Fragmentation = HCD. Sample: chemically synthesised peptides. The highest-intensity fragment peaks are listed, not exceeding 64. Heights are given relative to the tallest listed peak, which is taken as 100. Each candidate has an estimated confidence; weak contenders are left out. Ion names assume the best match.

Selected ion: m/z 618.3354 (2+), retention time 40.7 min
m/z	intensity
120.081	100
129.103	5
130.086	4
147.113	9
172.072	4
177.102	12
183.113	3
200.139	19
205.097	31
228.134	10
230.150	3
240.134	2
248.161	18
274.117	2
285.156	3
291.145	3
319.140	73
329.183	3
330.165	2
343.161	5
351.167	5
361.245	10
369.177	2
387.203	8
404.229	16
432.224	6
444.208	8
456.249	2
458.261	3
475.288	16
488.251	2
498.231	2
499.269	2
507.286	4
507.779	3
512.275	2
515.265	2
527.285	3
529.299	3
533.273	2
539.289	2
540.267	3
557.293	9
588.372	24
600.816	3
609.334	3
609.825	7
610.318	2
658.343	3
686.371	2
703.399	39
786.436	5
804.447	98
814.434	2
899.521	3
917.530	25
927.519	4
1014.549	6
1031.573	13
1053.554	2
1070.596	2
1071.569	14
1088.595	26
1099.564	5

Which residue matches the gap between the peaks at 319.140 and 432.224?
Observed difference: 113.084. Matching residue: leucine or isoleucine (L/I). Residue mass: 113.084.

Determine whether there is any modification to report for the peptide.
No.

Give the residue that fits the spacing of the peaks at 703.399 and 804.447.
The gap amounts to 101.048; the matching residue is threonine (T) at residue mass 101.048.

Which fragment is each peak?
120.081: immonium F, 129.103: y_1-H2O, 130.086: y_1-NH3, 147.113: y_1, 172.072: int(GN), 177.102: a_2, 200.139: int(NL-CO), 205.097: b_2, 228.134: int(NL), 230.150: y_2-H2O, 248.161: y_2, 285.156: int(GNL), 291.145: a_3, 319.140: b_3, 329.183: int(NLT), 330.165: int(LTD), 343.161: int(DLN), 361.245: y_3, 404.229: a_4, 432.224: b_4, 444.208: int(NLTD), 458.261: y_4-NH3, 475.288: y_4, 507.286: y_9-H2O^2+, 507.779: y_9-NH3^2+, 515.265: b_5-H2O, 533.273: b_5, 588.372: y_5, 609.334: parent-H2O^2+, 609.825: parent-NH3^2+, 686.371: y_6-NH3, 703.399: y_6, 786.436: y_7-H2O, 804.447: y_7, 899.521: y_8-H2O, 917.530: y_8, 1014.549: y_9-NH3, 1031.573: y_9, 1071.569: y_10-NH3, 1088.595: y_10

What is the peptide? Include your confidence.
{"FGNLTDLNLTK": 0.99}